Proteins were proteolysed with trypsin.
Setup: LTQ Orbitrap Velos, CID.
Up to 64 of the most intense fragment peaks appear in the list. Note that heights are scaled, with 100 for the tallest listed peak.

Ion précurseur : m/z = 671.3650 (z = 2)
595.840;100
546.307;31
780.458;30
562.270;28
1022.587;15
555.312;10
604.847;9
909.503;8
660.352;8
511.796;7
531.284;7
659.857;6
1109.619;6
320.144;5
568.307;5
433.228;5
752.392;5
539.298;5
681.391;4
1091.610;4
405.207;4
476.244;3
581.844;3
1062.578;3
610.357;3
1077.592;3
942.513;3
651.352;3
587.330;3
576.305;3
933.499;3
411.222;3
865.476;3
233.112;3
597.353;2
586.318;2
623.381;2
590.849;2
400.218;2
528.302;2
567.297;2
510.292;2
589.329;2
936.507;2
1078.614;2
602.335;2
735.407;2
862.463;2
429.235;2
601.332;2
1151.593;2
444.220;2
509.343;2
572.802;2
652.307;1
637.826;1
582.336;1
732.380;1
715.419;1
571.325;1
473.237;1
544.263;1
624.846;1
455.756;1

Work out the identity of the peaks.
233.112: y2
320.144: y3
400.218: b4
429.235: internal VEIS
433.228: y4
510.292: internal PLAVE
511.796: b10++
544.263: y5-H2O
546.307: b11-H2O++
555.312: b11++
562.270: y5
571.325: y11++
595.840: b12-H2O++
604.847: b12++
610.357: b6
681.391: b7
732.380: y7
780.458: b8
909.503: b9
942.513: y9
1022.587: b10
1091.610: b11-H2O
1109.619: b11

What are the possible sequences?
AEAKPLAVEISVD
Reliability: firm